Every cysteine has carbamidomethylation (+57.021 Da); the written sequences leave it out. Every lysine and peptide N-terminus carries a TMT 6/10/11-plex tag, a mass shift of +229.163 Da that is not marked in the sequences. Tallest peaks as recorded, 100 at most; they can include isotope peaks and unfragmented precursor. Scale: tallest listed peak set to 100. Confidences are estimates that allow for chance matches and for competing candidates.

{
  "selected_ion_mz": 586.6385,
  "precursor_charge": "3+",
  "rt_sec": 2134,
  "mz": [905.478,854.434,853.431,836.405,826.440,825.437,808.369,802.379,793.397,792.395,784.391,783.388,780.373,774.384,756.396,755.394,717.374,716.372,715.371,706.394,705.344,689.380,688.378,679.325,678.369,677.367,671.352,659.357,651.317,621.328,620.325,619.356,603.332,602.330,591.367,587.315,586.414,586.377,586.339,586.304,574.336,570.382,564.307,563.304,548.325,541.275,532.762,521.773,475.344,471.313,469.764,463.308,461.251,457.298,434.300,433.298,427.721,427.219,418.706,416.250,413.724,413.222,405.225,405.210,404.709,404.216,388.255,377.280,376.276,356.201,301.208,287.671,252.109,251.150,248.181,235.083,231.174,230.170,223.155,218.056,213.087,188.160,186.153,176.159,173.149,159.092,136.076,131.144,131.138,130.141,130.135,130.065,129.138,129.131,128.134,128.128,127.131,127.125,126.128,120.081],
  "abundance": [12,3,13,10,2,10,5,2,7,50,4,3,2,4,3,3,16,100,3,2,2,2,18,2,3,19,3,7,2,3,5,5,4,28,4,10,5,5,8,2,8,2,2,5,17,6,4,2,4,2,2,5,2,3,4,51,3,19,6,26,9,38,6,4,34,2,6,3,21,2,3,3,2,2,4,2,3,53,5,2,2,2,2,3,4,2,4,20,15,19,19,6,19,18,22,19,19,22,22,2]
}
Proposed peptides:
#1 WWNHIDEDGK | high
Mods: only the fixed ones
Elemental formula: C75[13C]8H118N18[15N]2O22
Monoisotopic mass: 1756.8939 Da
Share of listed intensity explained: 76%
Bond coverage: 9 of 9
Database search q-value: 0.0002
Precursor neutral mass: 1756.894 Da
Order not shown by the fragments: none
Fragment assignments: 376.276 (y1), 433.298 (y2), 548.325 (y3), 677.367 (y4), 792.395 (y5), 905.478 (y6), 521.773 (y7²⁺), 416.250 (b1), 602.330 (b2), 716.372 (b3), 853.431 (b4), 427.219 (b4²⁺), 541.275 (b6²⁺), 659.357 (y4-H2O), 774.384 (y5-H2O), 836.405 (b4-NH3), 418.706 (b4-NH3²⁺), 532.762 (b6-NH3²⁺), 388.255 (a1), 574.336 (a2), 688.378 (a3), 825.437 (a4), 223.155 (int(HI-CO)), 251.150 (int(HI)), 252.109 (int(NH)), 159.092 (immonium W), 230.170 (cleaved tag), 126.128 (reporter ion), 127.125 (reporter ion), 127.131 (reporter ion), 128.128 (reporter ion), 128.134 (reporter ion), 129.131 (reporter ion), 129.138 (reporter ion), 130.135 (reporter ion), 130.141 (reporter ion), 131.138 (reporter ion), 131.144 (reporter ion), 231.174 (cleaved tag isotope), 377.280 (y1 isotope), 427.721 (b4²⁺ isotope), 434.300 (y2 isotope), 603.332 (b2 isotope), 678.369 (y4 isotope), 689.380 (a3 isotope), 717.374 (b3 isotope), 793.397 (y5 isotope), 826.440 (a4 isotope), 854.434 (b4 isotope)

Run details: The sample originates from Rattus norvegicus. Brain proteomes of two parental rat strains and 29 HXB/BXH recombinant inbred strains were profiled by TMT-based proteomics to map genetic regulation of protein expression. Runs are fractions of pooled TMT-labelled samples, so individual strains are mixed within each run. Sample details: material: whole brain. Protein cleavage by trypsin. Instrument and fragmentation method: Orbitrap Fusion, HCD.